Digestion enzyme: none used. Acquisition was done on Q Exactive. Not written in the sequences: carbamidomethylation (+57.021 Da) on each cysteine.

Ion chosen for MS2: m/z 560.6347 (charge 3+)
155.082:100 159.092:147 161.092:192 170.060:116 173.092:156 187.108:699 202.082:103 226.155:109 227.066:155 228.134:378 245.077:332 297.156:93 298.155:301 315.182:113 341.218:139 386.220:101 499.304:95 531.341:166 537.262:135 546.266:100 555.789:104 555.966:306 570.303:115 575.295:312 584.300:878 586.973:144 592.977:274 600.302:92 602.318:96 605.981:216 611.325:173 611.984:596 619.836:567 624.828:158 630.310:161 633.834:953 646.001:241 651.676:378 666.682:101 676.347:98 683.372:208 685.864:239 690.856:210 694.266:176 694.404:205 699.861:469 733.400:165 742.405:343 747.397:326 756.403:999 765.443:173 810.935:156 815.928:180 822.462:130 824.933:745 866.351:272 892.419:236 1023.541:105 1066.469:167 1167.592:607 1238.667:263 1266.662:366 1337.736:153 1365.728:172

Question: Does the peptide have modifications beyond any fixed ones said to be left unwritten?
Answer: No, none.

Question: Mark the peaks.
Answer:
y2 187.108
y3-H2O 297.156
b4 531.341
b10²⁺ 555.789
b11-H2O²⁺ 575.295
b11²⁺ 584.300
b12-H2O²⁺ 624.828
b12²⁺ 633.834
b13²⁺ 683.372
b5 694.404
b14²⁺ 747.397
b6 765.443
b7 822.462
b9 1023.541
b11 1167.592
a12 1238.667
b12 1266.662
a13 1337.736
b13 1365.728

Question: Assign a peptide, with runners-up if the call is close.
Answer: {"RKFVYAGSNSGVVQAP": "99%"}

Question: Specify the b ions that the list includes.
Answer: b4, b5, b6, b7, b9, b10, b11, b12, b13 and b14.

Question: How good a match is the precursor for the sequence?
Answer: Error in ppm: +1.9 (calculated m/z 560.6336).